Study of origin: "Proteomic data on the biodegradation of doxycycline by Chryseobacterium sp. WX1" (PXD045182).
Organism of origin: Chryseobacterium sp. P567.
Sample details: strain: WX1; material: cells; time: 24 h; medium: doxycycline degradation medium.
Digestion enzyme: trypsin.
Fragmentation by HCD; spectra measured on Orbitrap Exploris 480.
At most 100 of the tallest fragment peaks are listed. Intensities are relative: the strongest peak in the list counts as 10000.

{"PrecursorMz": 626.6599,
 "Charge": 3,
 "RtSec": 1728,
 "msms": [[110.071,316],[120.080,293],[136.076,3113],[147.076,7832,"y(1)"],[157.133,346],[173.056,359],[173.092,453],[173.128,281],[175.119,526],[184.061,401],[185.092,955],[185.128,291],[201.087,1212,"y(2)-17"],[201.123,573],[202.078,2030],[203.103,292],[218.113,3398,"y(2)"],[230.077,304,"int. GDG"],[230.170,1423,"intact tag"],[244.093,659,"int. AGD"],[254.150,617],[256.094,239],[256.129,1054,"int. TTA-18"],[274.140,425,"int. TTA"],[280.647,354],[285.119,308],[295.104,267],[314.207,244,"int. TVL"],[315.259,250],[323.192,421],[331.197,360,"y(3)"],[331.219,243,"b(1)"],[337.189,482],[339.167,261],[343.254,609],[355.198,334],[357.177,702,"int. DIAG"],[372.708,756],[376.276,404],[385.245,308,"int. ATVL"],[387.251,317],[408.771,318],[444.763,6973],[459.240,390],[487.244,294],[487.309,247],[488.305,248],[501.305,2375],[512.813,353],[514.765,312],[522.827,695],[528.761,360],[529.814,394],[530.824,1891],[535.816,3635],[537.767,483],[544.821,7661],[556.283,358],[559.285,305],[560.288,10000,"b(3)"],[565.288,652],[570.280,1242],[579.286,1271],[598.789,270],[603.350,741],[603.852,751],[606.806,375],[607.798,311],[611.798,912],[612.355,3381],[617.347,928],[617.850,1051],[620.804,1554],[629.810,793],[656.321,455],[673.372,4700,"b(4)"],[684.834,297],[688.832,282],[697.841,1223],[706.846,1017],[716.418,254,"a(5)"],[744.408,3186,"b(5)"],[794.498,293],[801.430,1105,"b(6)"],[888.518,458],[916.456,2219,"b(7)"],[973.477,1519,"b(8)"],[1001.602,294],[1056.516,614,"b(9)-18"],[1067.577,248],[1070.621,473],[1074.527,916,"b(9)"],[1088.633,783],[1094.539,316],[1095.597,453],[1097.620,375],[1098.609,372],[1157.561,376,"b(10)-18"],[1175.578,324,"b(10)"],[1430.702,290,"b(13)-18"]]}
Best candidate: [TMT6plex]-TNDIAGDGTTTATVLAQ
Chance of being right: 0.99
Monoisotopic mass: 1876.9581 Da; Mass error: -0.1 ppm; Share of listed intensity explained: 40%; Bonds covered: 12 of 16; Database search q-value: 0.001; Termini: one end was not made by the enzyme